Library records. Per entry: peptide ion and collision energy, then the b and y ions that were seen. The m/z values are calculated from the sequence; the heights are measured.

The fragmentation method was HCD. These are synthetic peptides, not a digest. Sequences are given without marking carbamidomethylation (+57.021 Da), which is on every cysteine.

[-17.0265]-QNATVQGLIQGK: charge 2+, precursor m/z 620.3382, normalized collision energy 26
147.113: 0.22 (y1) | 204.134: 0.34 (y2) | 297.119: 0.14 (b3) | 332.193: 0.47 (y3) | 398.167: 0.47 (b4) | 445.277: 0.28 (y4) | 497.235: 0.24 (b5) | 615.382: 0.97 (y6)
682.315: 0.34 (b7) | 743.441: 1.00 (y7) | 795.400: 0.14 (b8) | 943.557: 0.13 (y9)

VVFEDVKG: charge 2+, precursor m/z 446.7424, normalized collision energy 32
199.144: 0.49 (b2) | 204.134: 0.71 (y2) | 274.140: 0.04 (y5++) | 303.203: 0.47 (y3) | 347.674: 0.03 (y6++) | 418.230: 0.26 (y4) | 547.272: 0.22 (y5) | 590.282: 0.05 (b5)
694.341: 1.00 (y6) | 793.409: 0.25 (y7)

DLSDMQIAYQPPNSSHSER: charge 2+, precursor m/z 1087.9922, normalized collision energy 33
175.119: 0.03 (y1) | 229.118: 0.03 (b2) | 431.177: 0.09 (b4) | 528.253: 0.04 (y4) | 562.218: 0.09 (b5) | 615.284: 0.02 (y5) | 690.276: 0.09 (b6) | 803.360: 0.07 (b7)
874.398: 0.03 (b8) | 913.412: 0.07 (y8) | 1010.465: 1.00 (y9) | 1138.524: 0.18 (y10) | 1301.587: 0.17 (y11) | 1372.624: 0.24 (y12) | 1485.708: 0.07 (y13)

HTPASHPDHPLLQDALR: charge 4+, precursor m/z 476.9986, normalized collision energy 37
175.119: 0.44 (y1) | 239.114: 1.00 (b2) | 288.203: 0.10 (y2) | 316.151: 0.07 (b6++) | 327.483: 0.08 (b9+++) | 359.240: 0.64 (y3) | 359.834: 0.04 (b10+++) | 397.528: 0.02 (b11+++)
407.204: 0.04 (b4) | 422.191: 0.11 (b8++) | 435.223: 0.01 (b12+++) | 474.267: 0.48 (y4) | 490.720: 0.48 (b9++) | 494.236: 0.11 (b5) | 531.806: 0.03 (y9++) | 589.320: 0.01 (y10++)
595.789: 0.02 (b11++) | 602.326: 0.69 (y5) | 631.295: 0.06 (b6) | 637.846: 0.07 (y11++) | 715.410: 0.82 (y6) | 785.410: 0.01 (y14++) | 828.494: 0.20 (y7) | 843.374: 0.14 (b8)
925.547: 0.36 (y8) | 980.433: 0.02 (b9) | 1062.605: 0.02 (y9) | 1274.685: 0.01 (y11)

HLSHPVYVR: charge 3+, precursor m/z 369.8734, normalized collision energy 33
175.119: 0.45 (y1) | 238.124: 0.04 (b4++) | 251.150: 0.47 (b2) | 274.187: 0.10 (y2) | 286.651: 0.02 (b5++) | 317.190: 0.14 (y5++) | 338.182: 0.22 (b3) | 385.719: 0.04 (y6++)
429.235: 0.06 (y7++) | 437.251: 1.00 (y3) | 475.241: 0.18 (b4) | 536.319: 0.80 (y4) | 633.372: 0.71 (y5) | 770.431: 0.01 (y6)

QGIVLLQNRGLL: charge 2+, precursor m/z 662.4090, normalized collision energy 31
132.102: 0.06 (y1) | 186.087: 0.35 (b2) | 245.186: 0.04 (y2) | 299.171: 0.85 (b3) | 398.240: 0.21 (b4) | 407.251: 0.01 (y7++) | 458.309: 0.05 (y4) | 463.793: 0.03 (y8++)
511.324: 0.08 (b5) | 513.327: 0.03 (y9++) | 540.320: 0.04 (b10++) | 572.352: 0.26 (y5) | 596.862: 0.05 (b11++) | 624.408: 0.03 (b6) | 700.410: 0.68 (y6) | 813.494: 1.00 (y7)
926.578: 0.95 (y8) | 1025.647: 0.76 (y9) | 1079.632: 0.01 (b10) | 1138.731: 0.12 (y10) | 1195.752: 0.08 (y11)